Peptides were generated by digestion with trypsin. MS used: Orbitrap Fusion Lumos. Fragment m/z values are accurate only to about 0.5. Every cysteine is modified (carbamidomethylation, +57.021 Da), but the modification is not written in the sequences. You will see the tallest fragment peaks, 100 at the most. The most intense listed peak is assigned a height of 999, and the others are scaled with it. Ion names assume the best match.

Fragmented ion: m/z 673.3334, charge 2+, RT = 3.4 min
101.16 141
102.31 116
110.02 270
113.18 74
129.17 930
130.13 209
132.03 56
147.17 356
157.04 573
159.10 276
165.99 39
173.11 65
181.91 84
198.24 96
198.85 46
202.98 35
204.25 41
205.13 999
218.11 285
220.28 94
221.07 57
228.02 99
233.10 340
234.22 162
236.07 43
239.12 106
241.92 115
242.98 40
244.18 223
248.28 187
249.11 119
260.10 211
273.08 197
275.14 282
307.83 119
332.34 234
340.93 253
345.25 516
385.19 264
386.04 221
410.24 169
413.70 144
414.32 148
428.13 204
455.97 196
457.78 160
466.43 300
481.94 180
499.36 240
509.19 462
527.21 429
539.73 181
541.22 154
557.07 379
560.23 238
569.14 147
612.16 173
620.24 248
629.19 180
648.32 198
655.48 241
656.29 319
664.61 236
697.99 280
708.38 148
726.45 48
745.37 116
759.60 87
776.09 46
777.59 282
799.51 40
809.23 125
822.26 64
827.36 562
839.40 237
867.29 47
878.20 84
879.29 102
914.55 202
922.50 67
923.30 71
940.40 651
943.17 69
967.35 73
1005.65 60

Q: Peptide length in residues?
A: 11 residues.

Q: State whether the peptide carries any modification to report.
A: No modifications to list.

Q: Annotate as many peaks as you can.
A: y1 = 147.17 | y2 = 275.14 | y5 = 648.32 | y7 = 914.55 | y7(2+) = 457.78 | b2 = 233.10 | b7 = 827.36 | b8 = 940.40 | y1-H2O = 129.17 | b8-H2O = 922.50 | b8-NH3 = 923.30 | a2 = 205.13 | a5 = 541.22 | b7(2+) or b4-H2O = 414.32 | precursor-H2O(2+) = 664.61 | immonium H = 110.02

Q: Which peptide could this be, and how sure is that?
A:
* TMAQHEELMKK | 99%

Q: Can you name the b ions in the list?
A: b2, b7 and b8.